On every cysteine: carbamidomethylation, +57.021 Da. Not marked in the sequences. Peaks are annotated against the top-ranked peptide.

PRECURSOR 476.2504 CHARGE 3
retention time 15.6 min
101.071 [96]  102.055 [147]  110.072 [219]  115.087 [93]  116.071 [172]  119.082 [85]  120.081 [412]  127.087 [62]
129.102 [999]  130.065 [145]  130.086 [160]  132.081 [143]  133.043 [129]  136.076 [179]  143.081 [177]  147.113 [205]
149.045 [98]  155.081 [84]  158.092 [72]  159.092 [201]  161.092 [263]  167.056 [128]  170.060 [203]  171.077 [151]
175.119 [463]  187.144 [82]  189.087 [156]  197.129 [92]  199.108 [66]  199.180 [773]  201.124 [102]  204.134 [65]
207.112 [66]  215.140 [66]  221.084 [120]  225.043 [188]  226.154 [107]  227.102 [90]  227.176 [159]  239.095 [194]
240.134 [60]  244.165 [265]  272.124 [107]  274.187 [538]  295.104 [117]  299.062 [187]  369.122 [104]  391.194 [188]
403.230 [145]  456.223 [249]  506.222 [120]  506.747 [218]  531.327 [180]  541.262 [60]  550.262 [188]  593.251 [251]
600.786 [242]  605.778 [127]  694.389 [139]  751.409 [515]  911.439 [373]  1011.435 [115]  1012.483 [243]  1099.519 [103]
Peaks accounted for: 102.055 -> immonium E; 133.043 -> immonium C(cam); 136.076 -> immonium Y; 158.092 -> y1-NH3; 175.119 -> y1; 199.180 -> a2; 227.176 -> b2; 274.187 -> y2; 403.230 -> y3; 456.223 -> y7^2; 506.747 -> y8^2; 531.327 -> y4; 541.262 -> y9-H2O^2; 550.262 -> y9^2; 600.786 -> y10^2; 694.389 -> y5; 751.409 -> y6; 911.439 -> y7; 1012.483 -> y8; 1099.519 -> y9
Peptide call: LLTSTCGYKEVR (0.99)
Modifications: only the fixed ones
Elemental formula: C61H103N17O20S
Precursor mass error: +0.5 ppm
Source protein: Integrator complex subunit 1 (INTS1, Q8N201)
Residues: 353-364
Observed mass: 1425.729 Da
Residues the ladder does not order: none

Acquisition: The sample comes from Homo sapiens. Sample conditions: material: peripheral blood mononuclear cells; treatment: untreated control; extract: nuclear proteins; method: Q Exactive LC-MS/MS. Peptides were produced with trypsin as the protease. The fragments were produced by HCD.